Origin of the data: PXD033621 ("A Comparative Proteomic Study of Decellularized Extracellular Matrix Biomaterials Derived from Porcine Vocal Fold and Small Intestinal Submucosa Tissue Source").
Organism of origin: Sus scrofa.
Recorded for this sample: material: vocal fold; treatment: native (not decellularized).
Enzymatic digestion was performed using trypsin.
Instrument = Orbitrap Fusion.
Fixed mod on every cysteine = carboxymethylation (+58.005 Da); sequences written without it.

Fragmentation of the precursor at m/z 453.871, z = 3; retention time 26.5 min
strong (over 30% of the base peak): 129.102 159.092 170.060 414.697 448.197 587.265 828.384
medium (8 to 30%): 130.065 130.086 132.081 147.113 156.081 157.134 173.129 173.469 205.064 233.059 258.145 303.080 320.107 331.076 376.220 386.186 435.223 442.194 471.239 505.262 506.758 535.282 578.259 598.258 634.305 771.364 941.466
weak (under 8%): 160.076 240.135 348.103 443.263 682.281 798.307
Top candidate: WCAIGHEETQK [99%]
Elemental formula: C58H86N16O20S
Theoretical neutral mass: 1358.5925 Da
Bonds covered: 9 of 10
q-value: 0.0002
Order taken from the database: T9-Q10
Assignments: 129.102 y1-H2O, 130.086 y1-NH3, 147.113 y1, 159.092 W immonium, 205.064 int CA-CO, 233.059 int CA, 258.145 y2-NH3, 320.107 a2, 348.103 b2, 376.220 y3, 386.186 y6++, 414.697 y7++, 448.197 prec-NH3+++, 471.239 y8++, 505.262 y4, 506.758 y9++, 578.259 y10-H2O++, 587.265 y10++, 634.305 y5, 771.364 y6, 828.384 y7, 941.466 y8